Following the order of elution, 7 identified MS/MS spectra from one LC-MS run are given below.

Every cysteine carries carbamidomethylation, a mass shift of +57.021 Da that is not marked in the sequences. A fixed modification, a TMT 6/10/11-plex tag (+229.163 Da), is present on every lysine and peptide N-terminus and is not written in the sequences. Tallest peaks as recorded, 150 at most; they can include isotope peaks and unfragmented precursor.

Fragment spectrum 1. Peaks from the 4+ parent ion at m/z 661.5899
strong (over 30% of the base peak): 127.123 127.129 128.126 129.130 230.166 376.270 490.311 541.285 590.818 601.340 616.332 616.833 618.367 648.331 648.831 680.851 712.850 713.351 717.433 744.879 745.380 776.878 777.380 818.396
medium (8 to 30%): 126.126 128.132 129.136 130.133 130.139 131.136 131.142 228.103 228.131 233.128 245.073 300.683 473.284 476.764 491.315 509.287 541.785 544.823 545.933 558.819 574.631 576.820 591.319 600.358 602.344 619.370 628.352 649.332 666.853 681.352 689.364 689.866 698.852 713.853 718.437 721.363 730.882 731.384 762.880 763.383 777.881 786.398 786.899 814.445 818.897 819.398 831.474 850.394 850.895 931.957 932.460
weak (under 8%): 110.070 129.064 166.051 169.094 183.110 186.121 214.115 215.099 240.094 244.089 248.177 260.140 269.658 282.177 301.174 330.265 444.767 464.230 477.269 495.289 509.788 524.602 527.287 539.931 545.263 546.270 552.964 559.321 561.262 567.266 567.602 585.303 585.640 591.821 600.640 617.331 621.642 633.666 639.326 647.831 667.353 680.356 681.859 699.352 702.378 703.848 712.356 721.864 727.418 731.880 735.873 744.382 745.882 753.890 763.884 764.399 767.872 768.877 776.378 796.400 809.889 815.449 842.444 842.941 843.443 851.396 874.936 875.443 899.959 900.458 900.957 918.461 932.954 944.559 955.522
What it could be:
- M[+15.9949]SMKEVDEQM[+15.9949]LNVQNK | 95%
Calculated mass: 2642.3686 Da
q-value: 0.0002
Peak labels: y1 (376.270); y2 (490.311); y3 (618.367); y4 (717.433); y5 (831.474); y6 (944.559); b2 (464.230); b4^2 (476.764); b5^2 (541.285); b6^2 (590.818); b7^2 (648.331); b8^2 (712.850); b9^2 (776.878); b10^2 (850.394); y2-NH3 (473.284); y3-H2O (600.358); y3-NH3 (601.340); y3-NH3^2 (301.174); y5-NH3 (814.445); b7-H2O^2 (639.326); b8-H2O^2 (703.848); b9-H2O^2 (767.872); int(NV-CO) (186.121); int(NV) (214.115); int(VD) (215.099); int(LN) (228.131); int(DE) (245.073); tag ion (230.166); reporter (126.126); reporter (127.123); reporter (127.129); reporter (128.126); reporter (128.132); reporter (129.130); reporter (129.136); reporter (130.133); reporter (130.139); reporter (131.136); reporter (131.142); b4^2 iso1 (477.269); y2 iso1 (491.315); b5^2 iso1 (541.785); b6^2 iso1 (591.319); b6^2 iso2 (591.821); y3-NH3 iso1 (602.344); y3 iso1 (619.370); b7^2 iso1 (648.831); b7^2 iso2 (649.332); b8^2 iso1 (713.351); b8^2 iso2 (713.853); y4 iso1 (718.437); b9^2 iso1 (777.380); b9^2 iso2 (777.881); y5-NH3 iso1 (815.449); b10^2 iso1 (850.895); b10^2 iso2 (851.396)

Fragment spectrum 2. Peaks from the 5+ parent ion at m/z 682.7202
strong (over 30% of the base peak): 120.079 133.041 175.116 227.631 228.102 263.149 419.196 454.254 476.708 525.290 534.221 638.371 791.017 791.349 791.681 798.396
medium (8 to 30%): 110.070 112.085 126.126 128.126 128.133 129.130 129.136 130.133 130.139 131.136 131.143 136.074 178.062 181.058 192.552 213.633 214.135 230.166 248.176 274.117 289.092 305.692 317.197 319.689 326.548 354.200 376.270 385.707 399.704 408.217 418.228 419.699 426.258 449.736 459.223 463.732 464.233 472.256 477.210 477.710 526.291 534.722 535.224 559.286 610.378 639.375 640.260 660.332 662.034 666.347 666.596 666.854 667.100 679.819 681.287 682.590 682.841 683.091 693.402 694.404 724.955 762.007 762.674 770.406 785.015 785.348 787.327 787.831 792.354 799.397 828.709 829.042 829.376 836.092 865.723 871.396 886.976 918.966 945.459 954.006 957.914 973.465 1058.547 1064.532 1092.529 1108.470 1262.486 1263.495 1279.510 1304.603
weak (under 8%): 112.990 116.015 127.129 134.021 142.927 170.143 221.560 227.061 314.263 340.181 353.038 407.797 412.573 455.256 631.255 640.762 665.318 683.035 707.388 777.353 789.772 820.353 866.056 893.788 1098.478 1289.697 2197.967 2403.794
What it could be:
- SHALCQISAGSRPLEFFPDDDCTSSARR | 99%
Calculated mass: 3408.6142 Da
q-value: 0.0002
Taxon: Mus musculus
Peak labels: y1 (175.116); y7^2 (419.196); y8^2 (476.708); y9^2 (534.221); y11 (1279.510); y11^2 (640.260); y13^2 (787.327); y20^3 (762.007); y21^3 (791.017); y22^3 (828.709); y23^3 (871.396); b1 (317.197); b2 (454.254); b2^2 (227.631); b3 (525.290); b3^2 (263.149); b4 (638.371); b4^2 (319.689); b5 (798.396); b5^2 (399.704); b6^2 (463.732); b15^2 (918.966); y4-NH3 (472.256); y5-NH3 (559.286); y6-NH3 (660.332); y7-NH3 (820.353); y11-NH3 (1262.486); y11-H2O^2 (631.255); y19-NH3^2 (1098.478); a2 (426.258); a4 (610.378); a5 (770.406); int(LC) (274.117); int(CQ) (289.092); int(PLE) (340.181); imm. H (110.070); imm. R-NH3 (112.085); imm. F (120.079); imm. C(cam) (133.041); tag ion (230.166); reporter (126.126); reporter (127.129); reporter (128.126); reporter (128.133); reporter (129.130); reporter (129.136); reporter (130.133); reporter (130.139); reporter (131.136); reporter (131.143); y7^2 iso1 (419.699); b2 iso1 (455.256); b6^2 iso1 (464.233); y8^2 iso1 (477.210); y8^2 iso2 (477.710); b3 iso1 (526.291); y9^2 iso1 (534.722); y9^2 iso2 (535.224); b4 iso1 (639.375); y11^2 iso1 (640.762); y13^2 iso1 (787.831); y21^3 iso1 (791.349); y21^3 iso2 (791.681); b5 iso1 (799.397); y22^3 iso1 (829.042); y22^3 iso2 (829.376); y11-NH3 iso1 (1263.495)

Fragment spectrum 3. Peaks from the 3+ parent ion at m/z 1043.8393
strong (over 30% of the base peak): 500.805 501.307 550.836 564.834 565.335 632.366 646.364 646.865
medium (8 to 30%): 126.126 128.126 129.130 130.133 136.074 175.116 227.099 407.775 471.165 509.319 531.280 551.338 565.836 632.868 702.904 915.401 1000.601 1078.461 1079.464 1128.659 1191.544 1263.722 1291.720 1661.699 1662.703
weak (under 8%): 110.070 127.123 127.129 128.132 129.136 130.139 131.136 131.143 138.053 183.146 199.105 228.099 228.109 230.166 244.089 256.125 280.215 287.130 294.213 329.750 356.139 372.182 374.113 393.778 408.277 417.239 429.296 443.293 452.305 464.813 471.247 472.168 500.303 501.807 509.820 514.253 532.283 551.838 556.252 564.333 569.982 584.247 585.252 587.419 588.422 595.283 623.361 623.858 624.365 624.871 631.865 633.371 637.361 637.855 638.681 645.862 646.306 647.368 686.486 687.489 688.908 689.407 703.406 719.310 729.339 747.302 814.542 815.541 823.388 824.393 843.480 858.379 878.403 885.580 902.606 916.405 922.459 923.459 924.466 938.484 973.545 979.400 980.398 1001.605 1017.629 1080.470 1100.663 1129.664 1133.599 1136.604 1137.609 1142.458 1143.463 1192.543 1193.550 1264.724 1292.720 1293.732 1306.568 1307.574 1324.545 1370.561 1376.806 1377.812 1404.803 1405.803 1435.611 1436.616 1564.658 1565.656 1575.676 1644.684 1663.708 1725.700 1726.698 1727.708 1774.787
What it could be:
- KVQADQYIPEEDIYGEM[+15.9949]DNIER | 99%
Calculated mass: 3128.5378 Da
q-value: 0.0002
Taxon: Mus musculus
Peak labels: y1 (175.116); y3 (417.239); y4 (531.280); y5 (646.306); y8 (979.400); y9 (1142.458); y11 (1370.561); y14 (1725.700); b1 (587.419); b1^2 (294.213); b2 (686.486); b3 (814.542); b3^2 (407.775); b4 (885.580); b4^2 (443.293); b5 (1000.601); b5^2 (500.805); b6 (1128.659); b6^2 (564.834); b7 (1291.720); b7^2 (646.364); b8 (1404.803); b8^2 (702.904); y2-NH3 (287.130); y4-NH3 (514.253); y6-CH4SO (729.339); y7-CH4SO (858.379); y8-CH4SO (915.401); y9-CH4SO (1078.461); y10-CH4SO (1191.544); y11-CH4SO (1306.568); y12-CH4SO (1435.611); y13-CH4SO (1564.658); y14-CH4SO (1661.699); y15-CH4SO (1774.787); b7-H2O^2 (637.361); b7-NH3^2 (637.855); a6 (1100.663); a7 (1263.722); a8 (1376.806); int(PE-CO) (199.105); int(PE) (227.099); int(DQ) (244.089); int(PEE) (356.139); int(EED) (374.113); int(PEED) (471.165); int(PEEDI) (584.247); imm. Y (136.074); tag ion (230.166); reporter (126.126); reporter (127.123); reporter (127.129); reporter (128.126); reporter (128.132); reporter (129.130); reporter (129.136); reporter (130.133); reporter (130.139); reporter (131.136); reporter (131.143); b3^2 iso1 (408.277); int(PEED) iso1 (472.168); b5^2 iso1 (501.307); b5^2 iso2 (501.807); y4 iso1 (532.283); b6^2 iso1 (565.335); b6^2 iso2 (565.836); int(PEEDI) iso1 (585.252); b1 iso1 (588.422); b7^2 iso1 (646.865); b7^2 iso2 (647.368); b2 iso1 (687.489); b8^2 iso1 (703.406); b3 iso1 (815.541); y8-CH4SO iso1 (916.405); y8 iso1 (980.398); b5 iso1 (1001.605); y9-CH4SO iso1 (1079.464); y9-CH4SO iso2 (1080.470); b6 iso1 (1129.664); y9 iso1 (1143.463); y10-CH4SO iso1 (1192.543); y10-CH4SO iso2 (1193.550); a7 iso1 (1264.724); b7 iso1 (1292.720); b7 iso2 (1293.732); y11-CH4SO iso1 (1307.574); a8 iso1 (1377.812); b8 iso1 (1405.803); y12-CH4SO iso1 (1436.616); y13-CH4SO iso1 (1565.656); y14-CH4SO iso1 (1662.703); y14-CH4SO iso2 (1663.708); y14 iso1 (1726.698); y14 iso2 (1727.708)

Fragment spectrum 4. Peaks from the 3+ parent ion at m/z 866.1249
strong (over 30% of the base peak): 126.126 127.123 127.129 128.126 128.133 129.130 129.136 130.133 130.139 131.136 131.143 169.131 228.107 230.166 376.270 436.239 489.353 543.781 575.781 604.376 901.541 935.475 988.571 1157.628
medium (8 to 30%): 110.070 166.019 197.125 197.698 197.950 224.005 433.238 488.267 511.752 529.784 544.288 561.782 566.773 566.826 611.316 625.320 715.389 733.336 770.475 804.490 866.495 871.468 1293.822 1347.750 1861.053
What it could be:
- RSLSM[+15.9949]DSQVPVYSPSIDLK | 99%
Calculated mass: 2595.3984 Da
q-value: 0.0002
Taxon: Mus musculus
Peak labels: y1 (376.270); y2 (489.353); y3 (604.376); y5 (804.490); y6 (901.541); y7 (988.571); y10 (1347.750); b6 (935.475); b7^2 (511.752); b8^2 (575.781); b9^2 (625.320); b6-CH4SO (871.468); b8-H2O^2 (566.773); tag ion (230.166); reporter (126.126); reporter (127.123); reporter (127.129); reporter (128.126); reporter (128.133); reporter (129.130); reporter (129.136); reporter (130.133); reporter (130.139); reporter (131.136); reporter (131.143)

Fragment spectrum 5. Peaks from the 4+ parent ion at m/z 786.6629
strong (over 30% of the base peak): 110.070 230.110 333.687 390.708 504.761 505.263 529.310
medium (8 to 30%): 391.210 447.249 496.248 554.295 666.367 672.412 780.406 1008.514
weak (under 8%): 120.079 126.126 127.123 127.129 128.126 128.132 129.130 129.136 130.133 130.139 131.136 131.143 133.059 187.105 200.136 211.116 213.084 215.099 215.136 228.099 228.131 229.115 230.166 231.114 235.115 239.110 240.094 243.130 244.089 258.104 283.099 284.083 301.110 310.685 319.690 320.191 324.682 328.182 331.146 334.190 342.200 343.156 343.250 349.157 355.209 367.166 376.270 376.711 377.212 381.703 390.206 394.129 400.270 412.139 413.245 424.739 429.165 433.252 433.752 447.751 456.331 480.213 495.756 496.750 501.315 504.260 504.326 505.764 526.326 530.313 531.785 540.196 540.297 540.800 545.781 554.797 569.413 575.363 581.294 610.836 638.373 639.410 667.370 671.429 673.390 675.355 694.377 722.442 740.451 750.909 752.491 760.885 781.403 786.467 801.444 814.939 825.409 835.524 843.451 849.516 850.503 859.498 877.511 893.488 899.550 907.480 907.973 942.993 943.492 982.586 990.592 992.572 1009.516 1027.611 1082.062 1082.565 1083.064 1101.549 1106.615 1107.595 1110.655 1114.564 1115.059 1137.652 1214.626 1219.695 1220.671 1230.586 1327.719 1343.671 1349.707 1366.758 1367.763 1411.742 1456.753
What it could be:
- LLIEM[+15.9949]EQRLEQGQAIDDLMPAQK | 90%
Calculated mass: 3142.6772 Da
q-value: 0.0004
Taxon: Mus musculus
Peak labels: y1 (376.270); y2 (504.326); y3 (575.363); y4 (672.412); b1 (343.250); b2 (456.331); b3 (569.413); b10^2 (750.909); b11^2 (814.939); b12^2 (843.451); b13^2 (907.480); b14^2 (942.993); b17^2 (1114.564); tag ion (230.166); reporter (126.126); reporter (127.123); reporter (127.129); reporter (128.126); reporter (128.132); reporter (129.130); reporter (129.136); reporter (130.133); reporter (130.139); reporter (131.136); reporter (131.143); b14^2 iso1 (943.492); b17^2 iso1 (1115.059)

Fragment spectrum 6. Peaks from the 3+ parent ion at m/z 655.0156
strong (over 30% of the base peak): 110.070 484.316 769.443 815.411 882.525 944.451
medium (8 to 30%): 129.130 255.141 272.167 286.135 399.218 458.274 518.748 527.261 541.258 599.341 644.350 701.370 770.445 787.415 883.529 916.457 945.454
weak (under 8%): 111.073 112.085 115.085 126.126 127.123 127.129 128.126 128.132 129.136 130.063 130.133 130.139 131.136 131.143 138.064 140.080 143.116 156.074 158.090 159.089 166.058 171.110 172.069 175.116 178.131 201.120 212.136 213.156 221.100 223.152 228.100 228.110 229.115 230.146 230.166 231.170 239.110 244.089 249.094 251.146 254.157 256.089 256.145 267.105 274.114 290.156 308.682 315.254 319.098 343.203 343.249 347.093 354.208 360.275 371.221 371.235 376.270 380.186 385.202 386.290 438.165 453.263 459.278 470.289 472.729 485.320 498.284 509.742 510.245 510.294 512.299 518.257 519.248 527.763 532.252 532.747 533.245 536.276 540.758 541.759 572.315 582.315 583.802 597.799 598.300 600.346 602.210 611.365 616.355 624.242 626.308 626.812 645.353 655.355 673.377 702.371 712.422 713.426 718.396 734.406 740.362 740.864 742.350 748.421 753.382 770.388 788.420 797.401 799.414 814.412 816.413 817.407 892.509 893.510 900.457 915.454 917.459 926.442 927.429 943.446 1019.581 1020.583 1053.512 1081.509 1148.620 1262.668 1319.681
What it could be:
- LDWGNEHLGLDLVPR | 99%
Calculated mass: 1962.0526 Da
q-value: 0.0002
Taxon: Mus musculus
Peak labels: y1 (175.116); y2 (272.167); y3 (371.235); y4 (484.316); y5 (599.341); y6 (712.422); y7 (769.443); y8 (882.525); y9 (1019.581); y9^2 (510.294); y10 (1148.620); y11 (1262.668); y12 (1319.681); y13^2 (753.382); b1 (343.249); b2 (458.274); b3 (644.350); b4 (701.370); b5 (815.411); b6 (944.451); b7 (1081.509); b7^2 (541.258); b8^2 (597.799); b9^2 (626.308); b11^2 (740.362); y1-NH3 (158.090); y2-H2O (254.157); y2-NH3 (255.141); y3-NH3 (354.208); y5-NH3 (582.315); b5-H2O (797.401); b6-H2O (926.442); b6-NH3 (927.429); b7-H2O^2 (532.252); b7-NH3^2 (532.747); a1 (315.254); a3 (616.355); a4 (673.377); a5 (787.415); a6 (916.457); a7 (1053.512); int(LG-CO) (143.116); int(LG) (171.110); int(GN) (172.069); int(LD-CO) (201.120); int(LV) (213.156); int(HL-CO) (223.152); int(LD) (229.115); int(EH-CO) (239.110); int(NE) (244.089); int(EH-H2O) (249.094); int(HL) (251.146); int(EH) (267.105); int(GLD) (286.135); int(EHL) (380.186); int(LGLD) (399.218); int(GNEH) (438.165); imm. H (110.070); imm. R-NH3 (112.085); imm. W (159.089); tag ion (230.166); reporter (126.126); reporter (127.123); reporter (127.129); reporter (128.126); reporter (128.132); reporter (129.130); reporter (129.136); reporter (130.133); reporter (130.139); reporter (131.136); reporter (131.143); imm. H iso1 (111.073); tag ion iso1 (231.170); y2-NH3 iso1 (256.145); b2 iso1 (459.278); y4 iso1 (485.320); b7-NH3^2 iso1 (533.245); b7^2 iso1 (541.759); b8^2 iso1 (598.300); y5 iso1 (600.346); b9^2 iso1 (626.812); b3 iso1 (645.353); b4 iso1 (702.371); y6 iso1 (713.426); b11^2 iso1 (740.864); y7 iso1 (770.445); a5 iso1 (788.420); b5 iso1 (816.413); y8 iso1 (883.529); a6 iso1 (917.459); b6 iso1 (945.454); y9 iso1 (1020.583)

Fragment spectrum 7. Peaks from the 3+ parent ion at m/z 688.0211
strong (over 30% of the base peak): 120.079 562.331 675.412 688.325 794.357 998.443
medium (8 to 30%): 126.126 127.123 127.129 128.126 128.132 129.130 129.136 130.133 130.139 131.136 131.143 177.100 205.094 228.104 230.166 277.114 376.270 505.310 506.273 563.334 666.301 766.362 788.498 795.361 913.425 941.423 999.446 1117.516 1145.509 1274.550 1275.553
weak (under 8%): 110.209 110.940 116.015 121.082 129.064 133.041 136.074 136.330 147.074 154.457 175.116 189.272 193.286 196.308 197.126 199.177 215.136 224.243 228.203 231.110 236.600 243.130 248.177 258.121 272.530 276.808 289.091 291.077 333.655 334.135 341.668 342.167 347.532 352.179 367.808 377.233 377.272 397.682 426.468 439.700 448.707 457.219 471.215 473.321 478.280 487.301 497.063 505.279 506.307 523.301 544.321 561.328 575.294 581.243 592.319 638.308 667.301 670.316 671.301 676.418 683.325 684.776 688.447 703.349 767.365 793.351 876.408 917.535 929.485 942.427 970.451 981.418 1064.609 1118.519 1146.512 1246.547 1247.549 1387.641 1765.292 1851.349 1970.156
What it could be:
- FECQFGFELIGEK | 99%
Calculated mass: 2061.0647 Da
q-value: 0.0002
Taxon: Mus musculus
Peak labels: y1 (376.270); y2 (505.310); y3 (562.331); y4 (675.412); y5 (788.498); y6 (917.535); y7 (1064.609); b1 (377.233); b2 (506.273); b3 (666.301); b4 (794.357); b5 (941.423); b6 (998.443); b7 (1145.509); b8 (1274.550); b9 (1387.641); y2-H2O (487.301); y3-H2O (544.321); b6-NH3 (981.418); a2 (478.280); a3 (638.308); a4 (766.362); a5 (913.425); a6 (970.451); a7 (1117.516); int(FG-CO) (177.100); int(FG) (205.094); int(EL-CO) (215.136); int(EL) (243.130); int(FE) (277.114); int(CQ) (289.091); int(GFE) (334.135); imm. F (120.079); imm. C(cam) (133.041); tag ion (230.166); reporter (126.126); reporter (127.123); reporter (127.129); reporter (128.126); reporter (128.132); reporter (129.130); reporter (129.136); reporter (130.133); reporter (130.139); reporter (131.136); reporter (131.143); imm. F iso1 (121.082); y1 iso1 (377.272); y3 iso1 (563.334); b3 iso1 (667.301); y4 iso1 (676.418); a4 iso1 (767.365); b4 iso1 (795.361); b5 iso1 (942.427); b6 iso1 (999.446); a7 iso1 (1118.519); b7 iso1 (1146.512); b8 iso1 (1275.553)

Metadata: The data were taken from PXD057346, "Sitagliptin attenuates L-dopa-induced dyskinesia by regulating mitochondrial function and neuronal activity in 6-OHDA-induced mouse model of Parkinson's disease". Species sampled: Mus musculus. The study tests whether sitagliptin, an antidiabetic drug, reduces L-dopa-induced dyskinesia in a mouse model of Parkinson's disease made by unilateral 6-OHDA lesion. Lesioned mice received L-dopa with vehicle or with sitagliptin for 11 days, and striatal proteomes were compared by TMT 11-plex labelling with high-pH fractionation. Conditions of this sample: run type: fraction series; material: striatum; mixed conditions: vehicle + L-dopa and sitagliptin + L-dopa; fraction: fraction 05. Digestion protease: trypsin. The instrument was Orbitrap Exploris 240, and the fragmentation method was HCD.